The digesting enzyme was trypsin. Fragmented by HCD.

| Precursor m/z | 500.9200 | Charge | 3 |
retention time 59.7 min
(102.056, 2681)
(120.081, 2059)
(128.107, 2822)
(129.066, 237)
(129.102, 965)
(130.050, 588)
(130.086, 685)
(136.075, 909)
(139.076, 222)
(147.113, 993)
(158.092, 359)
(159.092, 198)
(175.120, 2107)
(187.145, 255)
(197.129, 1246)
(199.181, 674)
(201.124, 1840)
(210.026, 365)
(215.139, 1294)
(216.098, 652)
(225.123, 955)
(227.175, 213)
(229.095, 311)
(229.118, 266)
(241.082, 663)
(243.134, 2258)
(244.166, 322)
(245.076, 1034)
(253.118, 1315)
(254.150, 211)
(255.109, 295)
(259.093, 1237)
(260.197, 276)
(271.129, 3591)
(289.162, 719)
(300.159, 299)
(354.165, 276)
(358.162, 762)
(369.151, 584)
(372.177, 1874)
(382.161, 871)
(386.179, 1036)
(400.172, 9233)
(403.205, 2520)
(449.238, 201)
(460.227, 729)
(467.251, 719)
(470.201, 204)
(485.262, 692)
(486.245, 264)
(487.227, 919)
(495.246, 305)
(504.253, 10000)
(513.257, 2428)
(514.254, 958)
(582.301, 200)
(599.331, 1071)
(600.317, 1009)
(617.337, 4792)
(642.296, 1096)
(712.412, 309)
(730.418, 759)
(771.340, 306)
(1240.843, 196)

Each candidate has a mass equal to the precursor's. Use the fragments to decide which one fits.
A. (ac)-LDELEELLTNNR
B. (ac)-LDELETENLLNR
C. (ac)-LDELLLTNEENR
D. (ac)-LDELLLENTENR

Candidate A.

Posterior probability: 90%
Interpreted peaks:
y1 +R: 175.120
y2 +N: 289.162
y3 +N: 403.205
y4 +T: 504.253
y5 +L: 617.337
y6 +L: 730.418
b2 +(ac)-LD: 271.129
b3 +E: 400.172
b4 +L: 513.257
b5 +E: 642.296
b6 +E: 771.340
y1-NH3: 158.092
y3-NH3: 386.179
y4-H2O: 486.245
y4-NH3: 487.227
y5-H2O: 599.331
y6-H2O: 712.412
b2-H2O: 253.118
b3-H2O: 382.161
a1: 128.107
a2: 243.134
a3: 372.177
a4: 485.262
prec-NH3+++: 495.246
internal LT-CO: 187.145
internal LT-H2O: 197.129
internal LL-CO: 199.181
internal LT: 215.139
internal TN: 216.098
internal LL: 227.175
internal NN: 229.095
internal EE-H2O: 241.082
internal DE: 245.076
internal EE: 259.093
internal DEL: 358.162
immonium E: 102.056